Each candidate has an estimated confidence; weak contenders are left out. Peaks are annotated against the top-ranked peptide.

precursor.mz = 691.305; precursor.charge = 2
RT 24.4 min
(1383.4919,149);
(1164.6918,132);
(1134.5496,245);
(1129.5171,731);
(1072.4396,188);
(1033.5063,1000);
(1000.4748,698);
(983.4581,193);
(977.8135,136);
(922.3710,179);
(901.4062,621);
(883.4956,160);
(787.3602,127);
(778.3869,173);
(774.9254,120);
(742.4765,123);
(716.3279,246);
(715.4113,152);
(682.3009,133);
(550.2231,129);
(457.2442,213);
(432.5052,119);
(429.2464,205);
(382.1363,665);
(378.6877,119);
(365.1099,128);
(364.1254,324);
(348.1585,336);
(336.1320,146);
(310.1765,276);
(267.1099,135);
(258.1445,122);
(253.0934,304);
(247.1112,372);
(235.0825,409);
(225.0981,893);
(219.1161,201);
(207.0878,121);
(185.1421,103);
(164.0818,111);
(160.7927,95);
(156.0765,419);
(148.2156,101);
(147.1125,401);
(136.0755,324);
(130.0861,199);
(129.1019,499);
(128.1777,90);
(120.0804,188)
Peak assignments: 225.0981: a2, 1129.5171: y10, 1000.4748: y9, 382.1363: b3, 901.4062: y8, 129.1019: y1-H2O, 235.0825: b2-H2O, 147.1125: y1, 136.0755: Imm-Y, 364.1254: b3-H2O, 253.0934: b2, 310.1765: y2, 716.3279: y6, 457.2442: y3, 130.0861: y1-NH3, 1072.4396: b10, 120.0804: Imm-F, 267.1099: int. HE, 682.3009: p-H2O²⁺, 365.1099: b3-NH3, 787.3602: y7
Match: N[Deamidated]HEVNASGDFYK (98%)
Chemical formula: C60H84N16O22
Monoisotopic mass: 1380.5946 Da
Explained intensity: 58%
Bond coverage: 8 of 11
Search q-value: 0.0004
Source protein: YD repeat protein (Fjoh_0606, A5FMC0)
Position in protein: 1746-1757
Precursor neutral mass: 1380.595 Da
Residues the ladder does not order: N1-H2, S7-D9

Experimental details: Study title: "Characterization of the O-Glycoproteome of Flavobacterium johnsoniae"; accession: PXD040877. Biological source: Flavobacterium johnsoniae UW101. Experimental condition: strain: UW101; extract: SDS-PAGE gel bands, trypsin digest. Proteins were proteolysed with trypsin. Spectra from Orbitrap Fusion Lumos.